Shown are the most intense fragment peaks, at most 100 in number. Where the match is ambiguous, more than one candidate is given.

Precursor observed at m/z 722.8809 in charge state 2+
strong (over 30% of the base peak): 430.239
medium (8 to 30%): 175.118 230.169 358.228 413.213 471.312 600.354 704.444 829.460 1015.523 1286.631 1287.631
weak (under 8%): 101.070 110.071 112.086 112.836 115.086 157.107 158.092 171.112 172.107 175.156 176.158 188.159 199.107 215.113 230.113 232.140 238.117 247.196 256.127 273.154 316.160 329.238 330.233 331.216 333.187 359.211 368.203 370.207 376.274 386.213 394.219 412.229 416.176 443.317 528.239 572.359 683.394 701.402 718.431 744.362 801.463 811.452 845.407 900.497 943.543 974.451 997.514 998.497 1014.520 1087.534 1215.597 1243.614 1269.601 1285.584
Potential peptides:
1) [+229.1629]-QLETQADPTGR, probability 99%
Elemental formula: C57[13C]4H102N17[15N]O22 | Matched intensity: 78% | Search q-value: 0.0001 | Organism: Homo sapiens
What each peak is: y1 +R = 175.12, y2 +G = 232.14, y3 +T = 333.19, y4 +P = 430.24, y7 +QAD = 744.36, y8 +T = 845.41, y9 +E = 974.45, y10 +L = 1087.53, b1 +[+229.1629]-Q = 358.23, b2 +L = 471.31, b3 +E = 600.35, b4 +T = 701.40, b5 +Q = 829.46, b6 +A = 900.50, b7 +D = 1015.52, y1-H2O = 157.11, y1-NH3 = 158.09, y2-NH3 = 215.11, y3-NH3 = 316.16, y4-H2O = 412.23, y4-NH3 = 413.21, y5-NH3 = 528.24, b4-H2O = 683.39, b5-H2O = 811.45, b7-H2O = 997.51, b7-NH3 = 998.50, a1 = 330.23, a2 = 443.32, a3 = 572.36, a5 = 801.46, int. PT-CO = 171.11, int. PT = 199.11, int. TQ = 230.11, int. PTG-H2O = 238.12, int. PTG = 256.13, int. TQAD = 416.18, immonium Q = 101.07, immonium R-NH3 = 112.09, intact tag = 230.17

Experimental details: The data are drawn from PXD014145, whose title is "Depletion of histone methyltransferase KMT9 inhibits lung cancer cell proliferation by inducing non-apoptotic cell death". Sample origin: Homo sapiens. Experimental condition: strain: A549; material: cells; time: 3 days after transfection; medium: DMEM with 10% fetal calf serum; mixed conditions: siControl and siKMT9alpha knock-down, 4 replicates each. Digest: trypsin. For these measurements the instrument was Q Exactive and fragmentation was done by HCD.